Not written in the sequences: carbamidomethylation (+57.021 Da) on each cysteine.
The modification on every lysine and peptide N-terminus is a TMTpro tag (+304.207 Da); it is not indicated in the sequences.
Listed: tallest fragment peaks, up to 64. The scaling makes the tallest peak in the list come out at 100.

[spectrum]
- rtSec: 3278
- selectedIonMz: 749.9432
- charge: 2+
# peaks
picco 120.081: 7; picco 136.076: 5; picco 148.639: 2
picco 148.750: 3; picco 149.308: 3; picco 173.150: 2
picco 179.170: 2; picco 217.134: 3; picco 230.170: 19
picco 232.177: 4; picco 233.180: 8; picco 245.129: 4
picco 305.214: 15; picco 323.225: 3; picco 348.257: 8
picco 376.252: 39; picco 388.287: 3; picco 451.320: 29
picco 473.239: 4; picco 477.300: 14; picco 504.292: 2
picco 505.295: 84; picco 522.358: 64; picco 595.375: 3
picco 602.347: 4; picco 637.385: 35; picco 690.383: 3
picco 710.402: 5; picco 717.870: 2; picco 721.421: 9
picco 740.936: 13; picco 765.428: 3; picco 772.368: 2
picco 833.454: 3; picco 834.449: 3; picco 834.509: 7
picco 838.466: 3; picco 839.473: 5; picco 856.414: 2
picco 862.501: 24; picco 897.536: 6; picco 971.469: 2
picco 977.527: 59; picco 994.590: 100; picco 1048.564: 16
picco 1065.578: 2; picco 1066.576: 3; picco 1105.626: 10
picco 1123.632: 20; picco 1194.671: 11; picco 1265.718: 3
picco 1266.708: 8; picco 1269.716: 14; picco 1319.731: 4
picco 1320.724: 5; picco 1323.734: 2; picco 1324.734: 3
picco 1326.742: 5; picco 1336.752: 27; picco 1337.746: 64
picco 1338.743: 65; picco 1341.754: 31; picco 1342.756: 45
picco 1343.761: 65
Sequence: AEPFIDAK, secure, 99%
Modified residues: only the fixed ones | Mass error: +2.0 ppm | Intensity explained: 55% | Bond coverage: 6 of 7 | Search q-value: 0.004 | Specificity: one end was not made by the enzyme | Residues whose order the peaks leave open: F4-I5
Peaks accounted for: 451.320 (y1+) | 522.358 (y2+) | 637.385 (y3+) | 897.536 (y5+) | 994.590 (y6+) | 1123.632 (y7+) | 376.252 (b1+) | 505.295 (b2+) | 602.347 (b3+) | 862.501 (b5+) | 977.527 (b6+) | 1048.564 (b7+) | 1105.626 (y7-H2O+) | 348.257 (a1+) | 477.300 (a2+) | 834.509 (a5+) | 740.936 (precursor-H2O++) | 217.134 (internal PF-CO) | 245.129 (internal PF) | 473.239 (internal PFID) | 120.081 (F immonium) | 305.214 (cleaved tag)

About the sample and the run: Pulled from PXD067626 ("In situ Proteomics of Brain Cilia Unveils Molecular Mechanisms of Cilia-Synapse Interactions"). The sample derives from Mus musculus. The enzyme used for digestion was trypsin. The fragments were produced by HCD.